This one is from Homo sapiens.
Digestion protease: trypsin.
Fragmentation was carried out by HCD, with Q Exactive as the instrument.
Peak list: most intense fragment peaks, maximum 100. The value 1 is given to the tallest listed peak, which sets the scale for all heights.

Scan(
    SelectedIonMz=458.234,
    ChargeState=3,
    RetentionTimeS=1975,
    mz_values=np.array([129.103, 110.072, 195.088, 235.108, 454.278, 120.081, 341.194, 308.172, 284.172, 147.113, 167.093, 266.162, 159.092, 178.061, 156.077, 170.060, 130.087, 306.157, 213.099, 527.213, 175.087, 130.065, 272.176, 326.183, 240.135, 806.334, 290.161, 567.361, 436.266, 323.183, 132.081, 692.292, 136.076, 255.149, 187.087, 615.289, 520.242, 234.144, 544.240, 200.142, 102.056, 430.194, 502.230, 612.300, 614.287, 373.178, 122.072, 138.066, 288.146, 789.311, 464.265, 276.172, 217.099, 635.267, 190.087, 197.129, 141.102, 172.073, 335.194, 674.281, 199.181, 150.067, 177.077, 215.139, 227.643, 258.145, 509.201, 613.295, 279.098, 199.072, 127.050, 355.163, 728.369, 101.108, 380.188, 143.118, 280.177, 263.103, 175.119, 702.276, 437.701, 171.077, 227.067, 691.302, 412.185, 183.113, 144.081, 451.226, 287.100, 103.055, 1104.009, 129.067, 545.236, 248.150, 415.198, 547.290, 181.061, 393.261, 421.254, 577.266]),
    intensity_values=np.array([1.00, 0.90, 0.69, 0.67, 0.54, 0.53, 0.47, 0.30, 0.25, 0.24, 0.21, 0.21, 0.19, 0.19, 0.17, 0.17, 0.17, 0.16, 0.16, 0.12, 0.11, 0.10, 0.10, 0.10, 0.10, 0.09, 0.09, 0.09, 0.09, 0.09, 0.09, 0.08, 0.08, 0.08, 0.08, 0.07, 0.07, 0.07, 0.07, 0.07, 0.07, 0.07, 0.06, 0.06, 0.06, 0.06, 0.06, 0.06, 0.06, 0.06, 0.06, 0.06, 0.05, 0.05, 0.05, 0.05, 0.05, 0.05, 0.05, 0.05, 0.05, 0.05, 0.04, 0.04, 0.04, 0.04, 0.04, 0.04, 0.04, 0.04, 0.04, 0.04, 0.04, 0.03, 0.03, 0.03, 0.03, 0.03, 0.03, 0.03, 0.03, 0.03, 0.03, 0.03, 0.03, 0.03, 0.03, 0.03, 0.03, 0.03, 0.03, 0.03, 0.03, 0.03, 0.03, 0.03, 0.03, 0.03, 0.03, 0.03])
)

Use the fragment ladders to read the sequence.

With a charge of 3+, the precursor at m/z 458.234 amounts to 1371.680 Da as a neutral molecule.

y ladder, read from the C-terminal end, beginning with water plus a proton (19.018):
y1 147.113: +128.095 = K
y2 284.172: +137.059 = H
y3 341.194: +57.022 = G
y4 454.278: +113.084 = L/I
y5 567.361: +113.083 = L/I
Between the last y ion and the whole peptide (MH+): 805.33 = a gap (residues unknown)

b series (read from the N-terminus; start 1.007, a proton):
b2 263.103: +262.096 = perhaps D + F, or M + M (order unknown)
b4 520.242: +257.139 = perhaps E + K, or R + T (order unknown)
b5 635.267: +115.025 = D
b6 692.292: +57.025 = G
b7 806.334: +114.042 = N

That gives [262.096 Da][257.139 Da]DGNLLGHK; these steps do not settle the rest. L = Leu or Ile.

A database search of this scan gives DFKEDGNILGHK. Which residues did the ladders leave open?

Gap 262.096 -> DF (262.095)
Gap 257.139 -> KE (257.138)
Calculated mass 1371.678 Da; observed 1371.680 Da.

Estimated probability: 99%
Fragment ions: 147.113 (y1), 284.172 (y2), 341.194 (y3), 454.278 (y4), 227.643 (y4(2+)), 567.361 (y5), 263.103 (b2), 520.242 (b4), 635.267 (b5), 692.292 (b6), 806.334 (b7), 129.103 (y1-H2O), 130.087 (y1-NH3), 266.162 (y2-H2O), 323.183 (y3-H2O), 436.266 (y4-H2O), 547.290 (y10-NH3(2+)), 502.230 (b4-H2O), 674.281 (b6-H2O), 789.311 (b7-NH3), 235.108 (a2), 287.100 (internal-DGN), 308.172 (internal-LGH), 421.254 (internal-ILGH), 430.194 (internal-KEDG), 101.108 (K immonium), 102.056 (E immonium), 110.072 (H immonium), 120.081 (F immonium)